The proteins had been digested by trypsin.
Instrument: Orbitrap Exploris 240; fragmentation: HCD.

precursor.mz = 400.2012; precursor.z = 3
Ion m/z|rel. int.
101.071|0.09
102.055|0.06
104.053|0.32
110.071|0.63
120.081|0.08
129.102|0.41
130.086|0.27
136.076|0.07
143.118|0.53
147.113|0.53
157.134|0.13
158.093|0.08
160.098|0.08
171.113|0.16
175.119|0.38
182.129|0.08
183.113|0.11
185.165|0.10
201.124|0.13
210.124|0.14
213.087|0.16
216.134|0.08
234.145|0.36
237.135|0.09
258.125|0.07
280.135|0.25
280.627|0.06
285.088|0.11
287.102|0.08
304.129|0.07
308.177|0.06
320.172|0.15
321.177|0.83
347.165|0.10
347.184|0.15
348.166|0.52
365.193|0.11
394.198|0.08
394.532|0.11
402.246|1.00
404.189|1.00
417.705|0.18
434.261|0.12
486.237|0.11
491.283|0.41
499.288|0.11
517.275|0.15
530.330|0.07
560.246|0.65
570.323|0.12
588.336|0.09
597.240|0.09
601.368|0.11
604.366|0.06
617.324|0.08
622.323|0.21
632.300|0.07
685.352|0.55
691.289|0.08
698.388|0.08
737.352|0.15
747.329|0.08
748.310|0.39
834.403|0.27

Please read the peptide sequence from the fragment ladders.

The precursor at m/z 400.2012, charge 3+, has a neutral mass of 1197.582 Da.

Stepping through the y ions from the C-terminus, beginning from water plus a proton (19.018):
y1 147.113: +128.095 = K
y2 234.145: +87.032 = S
y3 321.177: +87.032 = S
y4 434.261: +113.084 = L/I
y5 491.283: +57.022 = G
y6 622.323: +131.040 = M
y7 737.352: +115.029 = D
y8 834.403: +97.051 = P
Interval from the last y ion to the full peptide (MH+): 364.19 = an unassigned stretch

That gives <gap 364.19>PDMGLSSK; these steps do not settle the rest. L = Leu or Ile.

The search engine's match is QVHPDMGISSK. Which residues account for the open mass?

364.19 Da is QVH, whose residues add up to 364.186.
Peptide mass: 1197.581 Da (calculated).

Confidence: 0.99
Assignments: 147.113 is y(1); 234.145 is y(2); 321.177 is y(3); 434.261 is y(4); 491.283 is y(5); 622.323 is y(6); 737.352 is y(7); 834.403 is y(8); 417.705 is y(8)^2; 486.237 is y(9)^2; 365.193 is b(3); 129.102 is y(1)-18; 130.086 is y(1)-17; 216.134 is y(2)-18; 210.124 is b(2)-18; 347.184 is b(3)-18; 348.166 is b(3)-17; 560.246 is b(5)-17; 280.135 is b(5)-18^2; 280.627 is b(5)-17^2; 691.289 is b(6)-17; 747.329 is b(7)-18; 748.310 is b(7)-17; 101.071 is a(1); 394.198 is precursor-18^3; 143.118 is internal-GI-28; 171.113 is internal-GI; 183.113 is internal-IS-18; 201.124 is internal-IS; 213.087 is internal-PD; 237.135 is internal-VH; 104.053 is immonium M; 110.071 is immonium H; 394.532 is precursor-18^3 M+1